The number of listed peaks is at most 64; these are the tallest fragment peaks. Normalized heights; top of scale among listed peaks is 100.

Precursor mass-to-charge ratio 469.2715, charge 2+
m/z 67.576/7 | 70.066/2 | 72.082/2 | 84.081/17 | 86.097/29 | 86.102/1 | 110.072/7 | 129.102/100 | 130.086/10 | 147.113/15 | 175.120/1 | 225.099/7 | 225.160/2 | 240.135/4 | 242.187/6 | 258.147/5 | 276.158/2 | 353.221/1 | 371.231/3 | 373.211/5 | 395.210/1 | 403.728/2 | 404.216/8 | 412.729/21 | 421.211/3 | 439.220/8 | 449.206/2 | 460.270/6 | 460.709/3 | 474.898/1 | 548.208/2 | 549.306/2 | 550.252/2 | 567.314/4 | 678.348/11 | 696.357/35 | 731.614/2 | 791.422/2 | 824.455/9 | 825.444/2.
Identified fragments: 147.113 y1 +K; 276.158 y2 +E; 439.220 y3 +Y; 567.314 y4 +K; 696.357 y5 +E; 824.455 y6 +K; 412.729 y6^2+; 242.187 b2 +LK; 371.231 b3 +E; 791.422 b6 +KYE; 129.102 y1-H2O; 130.086 y1-NH3; 258.147 y2-H2O; 421.211 y3-H2O; 549.306 y4-H2O; 678.348 y5-H2O; 403.728 y6-H2O^2+; 404.216 y6-NH3^2+; 225.160 b2-NH3; 353.221 b3-H2O; 460.270 parent-H2O^2+; 550.252 EKYE internal; 84.081 immonium K-NH3; 86.097 immonium L/I
Peptide matches:
- LKEKYEK (confidence 99%)
PTMs: none
Monoisotopic mass: 936.5280 Da
Error: +0.4 ppm
Explained intensity: 86%
Backbone bonds with an ion: 6 of 6
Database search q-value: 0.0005

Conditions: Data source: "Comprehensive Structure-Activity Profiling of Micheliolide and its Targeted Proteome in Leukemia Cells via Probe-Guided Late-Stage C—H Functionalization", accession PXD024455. This one is from Homo sapiens. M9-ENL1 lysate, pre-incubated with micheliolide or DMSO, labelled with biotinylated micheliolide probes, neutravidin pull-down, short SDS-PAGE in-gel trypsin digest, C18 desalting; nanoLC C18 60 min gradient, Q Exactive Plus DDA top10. Sample details: strain: M9-ENL1; material: cell lysate; extract: neutravidin pull-down with biotinylated micheliolide probe. Digest: trypsin. Instrument: Q Exactive Plus; fragmentation: HCD.